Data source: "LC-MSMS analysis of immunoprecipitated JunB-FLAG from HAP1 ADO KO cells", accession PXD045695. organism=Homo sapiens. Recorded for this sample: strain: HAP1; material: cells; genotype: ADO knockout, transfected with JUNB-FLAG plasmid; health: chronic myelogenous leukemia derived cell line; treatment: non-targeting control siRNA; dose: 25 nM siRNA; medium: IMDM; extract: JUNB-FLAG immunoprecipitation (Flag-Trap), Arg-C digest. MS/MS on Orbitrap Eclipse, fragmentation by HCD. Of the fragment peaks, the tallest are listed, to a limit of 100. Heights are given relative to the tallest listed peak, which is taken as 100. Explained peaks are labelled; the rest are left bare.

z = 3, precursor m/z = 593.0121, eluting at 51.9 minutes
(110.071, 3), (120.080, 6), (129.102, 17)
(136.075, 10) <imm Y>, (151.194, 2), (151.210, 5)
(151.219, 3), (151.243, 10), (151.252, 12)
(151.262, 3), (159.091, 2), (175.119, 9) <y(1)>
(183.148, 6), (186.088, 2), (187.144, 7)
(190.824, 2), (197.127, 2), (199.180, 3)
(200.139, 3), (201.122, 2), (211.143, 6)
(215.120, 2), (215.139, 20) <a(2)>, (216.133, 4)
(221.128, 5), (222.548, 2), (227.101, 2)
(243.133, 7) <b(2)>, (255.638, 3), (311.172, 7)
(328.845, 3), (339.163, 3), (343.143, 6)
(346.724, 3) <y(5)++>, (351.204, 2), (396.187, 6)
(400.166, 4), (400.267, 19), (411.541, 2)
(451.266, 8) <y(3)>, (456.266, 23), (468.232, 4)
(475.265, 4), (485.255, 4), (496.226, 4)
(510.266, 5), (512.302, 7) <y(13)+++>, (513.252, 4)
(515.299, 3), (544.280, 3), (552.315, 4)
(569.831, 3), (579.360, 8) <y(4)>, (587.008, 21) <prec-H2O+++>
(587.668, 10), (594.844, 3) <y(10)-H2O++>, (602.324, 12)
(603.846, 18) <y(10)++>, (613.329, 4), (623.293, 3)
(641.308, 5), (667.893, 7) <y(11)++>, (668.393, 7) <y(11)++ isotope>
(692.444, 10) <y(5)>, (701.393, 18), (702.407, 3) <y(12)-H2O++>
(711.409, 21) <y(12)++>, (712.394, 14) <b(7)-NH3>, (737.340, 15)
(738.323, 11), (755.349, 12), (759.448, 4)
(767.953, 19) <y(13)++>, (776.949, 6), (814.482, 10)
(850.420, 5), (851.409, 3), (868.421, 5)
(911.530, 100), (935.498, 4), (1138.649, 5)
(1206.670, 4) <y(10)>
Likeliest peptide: EIISKGTQEVLKYLR
Certainty: 99%
Monoisotopic mass: 1776.0145 Da | Mass error: -0.0 ppm | Matched intensity: 30% | Backbone bonds with an ion: 8 of 14 | Protein match: Leucine-rich repeat-containing protein 40 (LRRC40, Q9H9A6) | Protein positions: 352-366 | Precursor neutral mass: 1776.014 Da | Residues whose order the peaks leave open: E1-I2, G6-V10, Y13-L14